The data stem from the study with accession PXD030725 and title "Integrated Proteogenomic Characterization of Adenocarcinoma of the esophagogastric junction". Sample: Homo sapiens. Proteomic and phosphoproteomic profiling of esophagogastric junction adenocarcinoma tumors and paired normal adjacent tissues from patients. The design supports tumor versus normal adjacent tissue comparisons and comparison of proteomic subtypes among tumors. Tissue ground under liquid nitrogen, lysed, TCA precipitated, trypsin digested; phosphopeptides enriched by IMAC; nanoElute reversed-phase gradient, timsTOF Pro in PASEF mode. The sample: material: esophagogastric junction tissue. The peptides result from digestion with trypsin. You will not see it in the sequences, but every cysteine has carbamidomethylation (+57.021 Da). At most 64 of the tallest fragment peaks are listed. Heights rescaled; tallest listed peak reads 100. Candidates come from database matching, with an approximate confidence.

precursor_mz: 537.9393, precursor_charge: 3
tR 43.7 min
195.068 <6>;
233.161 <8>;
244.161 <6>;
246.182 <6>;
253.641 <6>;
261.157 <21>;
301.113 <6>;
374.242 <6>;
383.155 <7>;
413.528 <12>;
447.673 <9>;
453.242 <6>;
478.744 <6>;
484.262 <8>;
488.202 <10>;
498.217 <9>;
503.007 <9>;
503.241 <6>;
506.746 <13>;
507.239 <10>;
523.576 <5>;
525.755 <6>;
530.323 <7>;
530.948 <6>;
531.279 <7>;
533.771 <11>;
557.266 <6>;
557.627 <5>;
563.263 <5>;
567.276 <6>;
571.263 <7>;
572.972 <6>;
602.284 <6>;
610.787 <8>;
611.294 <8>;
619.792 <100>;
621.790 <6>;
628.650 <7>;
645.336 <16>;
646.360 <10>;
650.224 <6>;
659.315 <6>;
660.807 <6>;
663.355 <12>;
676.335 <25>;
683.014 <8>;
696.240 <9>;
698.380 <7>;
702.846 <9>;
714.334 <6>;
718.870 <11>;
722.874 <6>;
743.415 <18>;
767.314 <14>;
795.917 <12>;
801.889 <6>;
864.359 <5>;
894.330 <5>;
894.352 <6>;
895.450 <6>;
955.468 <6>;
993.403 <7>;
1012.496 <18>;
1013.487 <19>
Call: LFLPEGPCDHTVVK 0.99
Formula: C73H114N18O21S
Calculated mass: 1610.8127 Da
Bond coverage: 7 of 13
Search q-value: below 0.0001
Protein match: Superkiller complex protein 2 (SKIC2, Q15477)
Protein's organism: Homo sapiens
Residues the ladder does not order: L1-F2, P7-C8, D9-V12, V13-K14
Labelled peaks:
mz,ion
233.161,a2
246.182,y2
261.157,b2
374.242,b3
413.528,y11^3
506.746,y9^2
571.263,y10^2
610.787,y11-H2O^2
611.294,y11-H2O^2 isotope
619.792,y11^2
676.335,y12^2
698.380,y6
955.468,y8
1012.496,y9